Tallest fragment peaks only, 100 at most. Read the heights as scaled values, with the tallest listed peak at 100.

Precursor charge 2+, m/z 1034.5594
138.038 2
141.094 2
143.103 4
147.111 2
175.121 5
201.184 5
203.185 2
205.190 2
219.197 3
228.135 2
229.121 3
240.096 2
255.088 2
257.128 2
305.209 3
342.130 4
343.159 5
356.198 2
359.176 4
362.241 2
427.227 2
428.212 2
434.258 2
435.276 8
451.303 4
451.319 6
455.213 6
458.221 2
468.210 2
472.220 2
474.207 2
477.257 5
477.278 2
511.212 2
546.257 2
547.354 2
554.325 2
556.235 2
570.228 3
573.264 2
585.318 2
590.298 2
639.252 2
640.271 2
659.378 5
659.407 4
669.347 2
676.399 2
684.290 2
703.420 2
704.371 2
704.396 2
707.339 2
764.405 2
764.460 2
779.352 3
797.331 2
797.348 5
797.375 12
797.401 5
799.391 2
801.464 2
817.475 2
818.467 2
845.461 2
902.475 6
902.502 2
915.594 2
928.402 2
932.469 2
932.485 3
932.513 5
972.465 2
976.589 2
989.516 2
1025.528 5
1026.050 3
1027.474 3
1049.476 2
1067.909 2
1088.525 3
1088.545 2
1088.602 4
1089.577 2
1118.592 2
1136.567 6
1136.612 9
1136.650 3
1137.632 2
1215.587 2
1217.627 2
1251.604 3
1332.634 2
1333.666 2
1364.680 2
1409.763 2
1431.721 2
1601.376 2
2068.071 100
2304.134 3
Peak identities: 175.121 y1 +R | 435.276 y3 +FL | 1136.612 y10 | 1251.604 y11 +D | 1364.680 y12 +I | 362.241 b1 +(+304.21)-G | 477.257 b2 +D | 704.396 b4 +NL | 817.475 b5 +I | 932.485 b6 +D | 989.516 b7 +G | 1088.602 b8 +V | 1118.592 y10-H2O | 676.399 a4 | 1025.528 prec-H2O++ | 1026.050 prec-NH3++
Assignment: (+304.21)-GDNLIDGVSETLDFLR
Certainty: 0.90
Modified residues: an iTRAQ 8-plex tag on the N-terminus | Calculated monoisotopic mass: 2067.0791 Da | Error: +12.2 ppm | Intensity explained: 15% | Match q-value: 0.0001

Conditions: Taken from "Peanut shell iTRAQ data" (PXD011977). Species of origin: Arachis hypogaea. The protease used was trypsin. For these measurements the instrument was TripleTOF 5600.